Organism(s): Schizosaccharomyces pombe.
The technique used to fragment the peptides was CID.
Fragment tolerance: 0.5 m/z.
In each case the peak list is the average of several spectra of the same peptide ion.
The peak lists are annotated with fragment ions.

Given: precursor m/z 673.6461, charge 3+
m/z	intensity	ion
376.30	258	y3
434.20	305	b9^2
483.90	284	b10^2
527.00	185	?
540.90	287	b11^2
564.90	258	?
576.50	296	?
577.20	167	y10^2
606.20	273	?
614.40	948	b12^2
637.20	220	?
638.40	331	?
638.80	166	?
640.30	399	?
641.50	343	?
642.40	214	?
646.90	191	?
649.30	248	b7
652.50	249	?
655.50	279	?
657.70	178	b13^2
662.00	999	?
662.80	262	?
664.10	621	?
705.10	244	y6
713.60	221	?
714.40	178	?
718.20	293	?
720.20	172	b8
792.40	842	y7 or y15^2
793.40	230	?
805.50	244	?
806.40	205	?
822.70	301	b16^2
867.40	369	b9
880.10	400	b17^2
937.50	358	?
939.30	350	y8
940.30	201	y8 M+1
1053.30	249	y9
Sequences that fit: {"VQAHAAAAM[Oxidation]VNFSEEADNK": "confident, 99%"}
Mods: oxidation on M9
Elemental formula: C84H131N25O31S
Theoretical neutral mass: 2017.9164 Da
Share of listed intensity explained: 45%
Backbone bonds with an ion: 9 of 18
From protein: Importin subunit beta-3 (sal3, O74476)
Protein's organism: Schizosaccharomyces pombe
Order not fixed by the main ion series: V1-A7, E14-A16, N18-K19